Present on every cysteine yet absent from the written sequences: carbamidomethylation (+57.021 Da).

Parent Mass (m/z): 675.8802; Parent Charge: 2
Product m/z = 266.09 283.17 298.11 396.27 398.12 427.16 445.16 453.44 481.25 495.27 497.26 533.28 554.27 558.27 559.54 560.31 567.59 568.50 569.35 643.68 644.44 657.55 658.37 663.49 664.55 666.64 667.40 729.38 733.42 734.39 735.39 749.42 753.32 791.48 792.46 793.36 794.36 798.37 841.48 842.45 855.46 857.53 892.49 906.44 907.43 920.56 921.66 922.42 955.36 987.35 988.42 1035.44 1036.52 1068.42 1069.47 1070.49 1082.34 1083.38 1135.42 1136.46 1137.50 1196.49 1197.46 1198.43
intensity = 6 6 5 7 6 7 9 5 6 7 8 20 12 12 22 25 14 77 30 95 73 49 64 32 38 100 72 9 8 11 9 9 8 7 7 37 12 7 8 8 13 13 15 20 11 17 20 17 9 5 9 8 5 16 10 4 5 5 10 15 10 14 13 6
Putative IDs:
1. LTTELIM(ox)HIQK(+8)	near certain
Calculated mass: 1349.7468 Da; Precursor error: -0.7 ppm; Cleavages seen: 8 of 10; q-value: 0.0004; Protein match: Interferon-induced GTP-binding protein Mx2 (MX2, P20592); Protein positions: 374-384; Protein's organism: Homo sapiens; Neutral mass: 1349.746 Da
Interpreted peaks:
y2-17	266.09
y2	283.17
b3-18	298.11
y3	396.27
b4-18	427.16
b4	445.16
y4	533.28
b5	558.27
y9^2	568.50
precursor-18^2	666.64
y6	793.36
y6 M+1	794.36
y7	906.44
y7 M+1	907.43
b8	955.36
y8	1035.44
y8 M+1	1036.52
b9	1068.42
b9 M+1	1069.47
y9	1136.46
y9 M+1	1137.50
b10	1196.49
b10 M+1	1197.46

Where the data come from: The origin of the sample is Homo sapiens. Experimental condition: strain: 293T; material: cell lysate; extract: streptavidin affinity purification. The digesting enzyme was trypsin. Instrument for these spectra: LTQ Orbitrap Velos. MS2 resolution: low (0.5 m/z tolerance).